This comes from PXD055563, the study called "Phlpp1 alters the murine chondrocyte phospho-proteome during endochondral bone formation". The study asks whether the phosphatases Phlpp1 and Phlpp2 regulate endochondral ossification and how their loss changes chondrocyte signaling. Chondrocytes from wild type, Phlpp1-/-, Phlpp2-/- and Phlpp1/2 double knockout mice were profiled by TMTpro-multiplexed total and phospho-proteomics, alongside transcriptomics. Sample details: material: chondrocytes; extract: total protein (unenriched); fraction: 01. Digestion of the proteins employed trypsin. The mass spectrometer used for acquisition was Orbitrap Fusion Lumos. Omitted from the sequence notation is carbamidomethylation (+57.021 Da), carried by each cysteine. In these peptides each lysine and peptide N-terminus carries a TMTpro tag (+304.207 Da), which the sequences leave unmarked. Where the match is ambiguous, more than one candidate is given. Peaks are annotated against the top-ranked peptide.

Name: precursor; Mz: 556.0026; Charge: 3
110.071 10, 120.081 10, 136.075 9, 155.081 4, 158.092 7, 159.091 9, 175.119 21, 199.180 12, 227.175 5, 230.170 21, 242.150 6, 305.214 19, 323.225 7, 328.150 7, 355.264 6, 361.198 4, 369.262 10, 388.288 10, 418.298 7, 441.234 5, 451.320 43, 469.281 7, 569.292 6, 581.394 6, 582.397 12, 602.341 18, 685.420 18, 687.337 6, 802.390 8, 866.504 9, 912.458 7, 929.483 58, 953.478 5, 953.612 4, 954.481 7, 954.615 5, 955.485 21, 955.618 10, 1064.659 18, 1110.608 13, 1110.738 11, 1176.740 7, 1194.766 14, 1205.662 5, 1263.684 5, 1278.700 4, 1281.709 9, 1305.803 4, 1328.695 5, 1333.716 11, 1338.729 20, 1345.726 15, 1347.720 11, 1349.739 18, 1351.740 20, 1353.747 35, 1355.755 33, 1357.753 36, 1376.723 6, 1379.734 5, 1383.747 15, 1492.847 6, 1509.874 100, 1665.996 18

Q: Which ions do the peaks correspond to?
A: [(175.119, "y1+ +R"), (361.198, "y2+ +W"), (602.341, "y4+ +IQ"), (929.483, "y7+ +PTE"), (369.262, "b1++ +K"), (1064.659, "b4+ +PTE"), (1305.803, "b6+ +IQ"), (158.092, "y1-NH3+"), (912.458, "y7-NH3+"), (1665.996, "prec+"), (159.091, "Imm-W"), (305.214, "intact tag")]

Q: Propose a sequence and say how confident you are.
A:
1. KPTEIQWR [near certain]

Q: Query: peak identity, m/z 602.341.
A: What appears at m/z 602.341 is y4+, namely the last 4 residues (IQWR), charge 1+.